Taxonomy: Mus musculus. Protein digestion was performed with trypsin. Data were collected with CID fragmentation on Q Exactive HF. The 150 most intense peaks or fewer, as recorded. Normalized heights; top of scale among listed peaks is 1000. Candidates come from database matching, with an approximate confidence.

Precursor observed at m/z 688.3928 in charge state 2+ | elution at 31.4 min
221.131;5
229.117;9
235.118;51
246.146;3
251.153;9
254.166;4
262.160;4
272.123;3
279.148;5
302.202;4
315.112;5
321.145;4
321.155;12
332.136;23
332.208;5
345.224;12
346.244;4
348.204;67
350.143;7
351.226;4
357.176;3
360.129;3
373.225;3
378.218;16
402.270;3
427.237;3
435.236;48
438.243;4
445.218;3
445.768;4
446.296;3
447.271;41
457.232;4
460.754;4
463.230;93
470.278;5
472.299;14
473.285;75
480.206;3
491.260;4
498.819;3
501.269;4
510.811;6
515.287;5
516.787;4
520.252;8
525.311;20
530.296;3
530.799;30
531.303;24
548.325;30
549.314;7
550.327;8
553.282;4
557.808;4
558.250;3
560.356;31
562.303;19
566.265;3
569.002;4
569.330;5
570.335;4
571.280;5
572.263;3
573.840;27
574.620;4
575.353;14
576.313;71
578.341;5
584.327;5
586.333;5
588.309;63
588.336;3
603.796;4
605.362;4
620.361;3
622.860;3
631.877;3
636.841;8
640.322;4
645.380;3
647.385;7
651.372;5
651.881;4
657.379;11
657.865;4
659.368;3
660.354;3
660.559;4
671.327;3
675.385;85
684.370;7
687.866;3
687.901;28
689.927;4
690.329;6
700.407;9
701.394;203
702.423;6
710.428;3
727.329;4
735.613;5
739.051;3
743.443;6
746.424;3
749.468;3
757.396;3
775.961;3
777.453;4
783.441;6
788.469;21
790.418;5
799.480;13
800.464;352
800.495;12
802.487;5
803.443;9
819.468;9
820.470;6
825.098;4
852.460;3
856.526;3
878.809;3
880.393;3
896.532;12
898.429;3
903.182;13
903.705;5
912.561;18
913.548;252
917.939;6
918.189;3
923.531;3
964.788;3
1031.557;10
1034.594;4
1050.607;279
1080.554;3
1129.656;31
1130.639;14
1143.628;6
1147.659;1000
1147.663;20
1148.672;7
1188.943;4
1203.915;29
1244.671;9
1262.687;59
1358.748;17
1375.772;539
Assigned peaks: no ion series assigned
Peptide call: no reliable match
Precursor neutral mass: 1374.771 Da